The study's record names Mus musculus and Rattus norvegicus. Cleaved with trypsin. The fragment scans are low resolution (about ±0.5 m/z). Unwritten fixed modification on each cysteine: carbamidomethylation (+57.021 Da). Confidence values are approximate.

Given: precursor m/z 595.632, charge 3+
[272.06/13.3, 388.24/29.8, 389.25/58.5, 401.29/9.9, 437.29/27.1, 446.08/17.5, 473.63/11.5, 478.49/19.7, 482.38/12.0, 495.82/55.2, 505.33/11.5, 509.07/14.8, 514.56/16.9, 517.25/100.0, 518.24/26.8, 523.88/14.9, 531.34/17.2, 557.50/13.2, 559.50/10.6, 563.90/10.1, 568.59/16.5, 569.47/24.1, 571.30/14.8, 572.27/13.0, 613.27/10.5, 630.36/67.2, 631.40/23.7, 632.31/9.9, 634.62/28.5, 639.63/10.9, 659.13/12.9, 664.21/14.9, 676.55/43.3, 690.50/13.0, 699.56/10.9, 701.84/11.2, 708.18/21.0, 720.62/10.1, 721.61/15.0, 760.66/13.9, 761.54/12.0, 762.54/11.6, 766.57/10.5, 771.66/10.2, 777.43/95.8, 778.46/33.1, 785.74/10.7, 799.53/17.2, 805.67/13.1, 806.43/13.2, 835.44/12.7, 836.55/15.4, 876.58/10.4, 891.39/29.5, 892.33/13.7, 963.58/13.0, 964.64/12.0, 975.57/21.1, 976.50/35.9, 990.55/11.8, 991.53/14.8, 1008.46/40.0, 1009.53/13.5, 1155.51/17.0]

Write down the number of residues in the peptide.
15 residues.

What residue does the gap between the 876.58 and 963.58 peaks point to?
The distance between the peaks is 87.00, which fits the residue mass of serine (S), 87.03.

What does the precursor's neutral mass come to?
1783.874 Da, where the mass equals 3 times (m/z − 1.00728).

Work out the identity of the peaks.
388.24: y(3) +NVR, 517.25: y(4) +E, 630.36: y(5) +L, 777.43: y(6) +F, 389.25: y(6)(2+), 876.58: y(7) +V, 963.58: y(8) +S, 482.38: y(8)(2+), 1008.46: b(9), 1155.51: b(10) +F, 699.56: b(12)(2+) +LE, 891.39: b(8)-H2O, 495.82: b(9)-H2O(2+), 690.50: b(12)-H2O(2+), 518.24: y(4) isotope, 631.40: y(5) isotope, 778.46: y(6) isotope, 892.33: b(8)-H2O isotope, 1009.53: b(9) isotope

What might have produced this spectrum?
YTNVENTSVFLENVR [99%]